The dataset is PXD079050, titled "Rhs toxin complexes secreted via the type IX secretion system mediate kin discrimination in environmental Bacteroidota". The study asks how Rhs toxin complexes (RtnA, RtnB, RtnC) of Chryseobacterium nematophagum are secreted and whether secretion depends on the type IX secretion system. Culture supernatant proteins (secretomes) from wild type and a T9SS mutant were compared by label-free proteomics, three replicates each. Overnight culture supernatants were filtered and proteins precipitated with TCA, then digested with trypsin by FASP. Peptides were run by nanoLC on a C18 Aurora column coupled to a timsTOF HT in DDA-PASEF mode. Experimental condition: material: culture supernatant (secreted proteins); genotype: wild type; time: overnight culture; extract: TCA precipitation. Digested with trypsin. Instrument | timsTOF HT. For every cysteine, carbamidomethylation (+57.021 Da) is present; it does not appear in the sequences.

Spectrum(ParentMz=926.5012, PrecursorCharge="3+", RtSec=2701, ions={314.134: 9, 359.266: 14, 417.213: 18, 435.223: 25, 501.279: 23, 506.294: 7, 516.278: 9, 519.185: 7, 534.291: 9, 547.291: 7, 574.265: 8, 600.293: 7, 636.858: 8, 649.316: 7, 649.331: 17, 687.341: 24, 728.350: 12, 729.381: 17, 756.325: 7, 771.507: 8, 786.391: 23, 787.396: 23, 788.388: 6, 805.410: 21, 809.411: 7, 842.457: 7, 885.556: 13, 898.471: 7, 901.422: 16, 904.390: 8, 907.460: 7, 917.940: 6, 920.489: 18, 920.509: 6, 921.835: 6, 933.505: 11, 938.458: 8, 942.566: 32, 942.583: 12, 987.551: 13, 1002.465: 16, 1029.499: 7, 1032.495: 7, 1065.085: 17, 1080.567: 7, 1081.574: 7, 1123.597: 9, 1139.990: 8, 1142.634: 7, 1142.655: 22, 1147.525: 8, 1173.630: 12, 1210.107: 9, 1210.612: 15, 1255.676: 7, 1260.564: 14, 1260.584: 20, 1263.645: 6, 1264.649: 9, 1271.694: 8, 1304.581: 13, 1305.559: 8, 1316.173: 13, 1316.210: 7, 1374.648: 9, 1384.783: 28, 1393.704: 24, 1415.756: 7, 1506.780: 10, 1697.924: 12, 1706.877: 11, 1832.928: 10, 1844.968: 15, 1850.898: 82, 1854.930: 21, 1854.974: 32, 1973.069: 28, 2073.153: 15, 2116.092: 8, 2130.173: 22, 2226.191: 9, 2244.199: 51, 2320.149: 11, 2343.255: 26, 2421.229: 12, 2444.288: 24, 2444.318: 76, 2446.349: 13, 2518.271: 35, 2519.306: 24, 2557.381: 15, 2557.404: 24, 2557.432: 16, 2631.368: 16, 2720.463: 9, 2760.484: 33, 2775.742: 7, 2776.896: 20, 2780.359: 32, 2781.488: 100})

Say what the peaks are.
359.266 y3 +VIK
771.507 y7
885.556 y8 +N
942.566 y9 +G
1142.655 y11 +AE
1271.694 y12 +E
1384.783 y13 +I
1697.924 y16 +PSE
1844.968 y17 +F
1973.069 y18 +K
1065.085 y20++ +GV
2244.199 y21 +D
2343.255 y22 +V
2444.318 y23 +T
2557.381 y24 +L
2720.463 y25 +Y
435.223 b4
534.291 b5 +V
649.316 b6 +D
805.410 b8 +GV
933.505 b9 +K
1080.567 b10 +F
1264.649 b12 +PS
1393.704 b13 +E
1506.780 b14 +I
1706.877 b16 +EA
1032.495 b20++
2320.149 b22 +QK
1210.107 b23++ +V
2518.271 b24 +V
2631.368 b25 +I
1316.173 b25++
2226.191 y21-H2O
417.213 b4-H2O
516.278 b5-H2O
787.396 b8-H2O
809.411 b15-H2O++
938.458 b18-NH3++
506.294 a5
920.489 prec-H2O+++
314.134 internal PSE
1081.574 b10 M+1
1210.612 b23++ M+1

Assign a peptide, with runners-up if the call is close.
{"GYLTVDGVKFPSEIEAEGNGQKVVIK": "99%"}

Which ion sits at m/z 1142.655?
That's y11 at m/z 1142.655, in other words the last 11 residues (AEGNGQKVVIK), charge 1+.